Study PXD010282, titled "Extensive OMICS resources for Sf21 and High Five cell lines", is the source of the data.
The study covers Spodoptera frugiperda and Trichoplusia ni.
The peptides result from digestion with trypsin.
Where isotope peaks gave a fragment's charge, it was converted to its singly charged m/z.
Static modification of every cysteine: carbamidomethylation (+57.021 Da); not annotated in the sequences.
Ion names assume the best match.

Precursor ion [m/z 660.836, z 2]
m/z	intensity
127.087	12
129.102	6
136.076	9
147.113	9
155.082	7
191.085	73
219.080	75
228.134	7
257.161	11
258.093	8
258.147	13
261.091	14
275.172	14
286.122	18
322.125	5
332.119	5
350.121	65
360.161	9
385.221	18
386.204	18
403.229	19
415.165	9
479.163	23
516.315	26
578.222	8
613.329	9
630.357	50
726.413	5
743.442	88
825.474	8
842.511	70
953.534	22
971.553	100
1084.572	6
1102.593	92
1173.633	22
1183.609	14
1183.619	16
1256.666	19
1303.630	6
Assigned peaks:
147.113 y1 +K
275.172 y2 +Q
403.229 y3 +Q
516.315 y4 +L
630.357 y5 +N
743.442 y6 +L
842.511 y7 +V
971.553 y8 +E
1102.593 y9 +M
1173.633 y10 +A
219.080 b2 +M[Oxidation]A
350.121 b3 +M
479.163 b4 +E
129.102 y1-H2O
257.161 y2-H2O
258.147 y2-NH3
385.221 y3-H2O
386.204 y3-NH3
613.329 y5-NH3
726.413 y6-NH3
953.534 y8-H2O
155.082 b2-CH4SO
286.122 b3-CH4SO
415.165 b4-CH4SO
191.085 a2
322.125 a3
228.134 int. LN
261.091 int. ME
360.161 int. MEV
Top candidate: M[Oxidation]AMEVLNLQQK 99%
Modifications: oxidation on M1; Formula: C55H97N15O18S2; Calculated monoisotopic mass: 1319.6577 Da; Backbone bonds with an ion: 10 of 10; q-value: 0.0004; From protein: Glycylpeptide N-tetradecanoyltransferase (LOC118279516, A0A2H1WVX7); Residues: 67-77; Protein's organism: Spodoptera frugiperda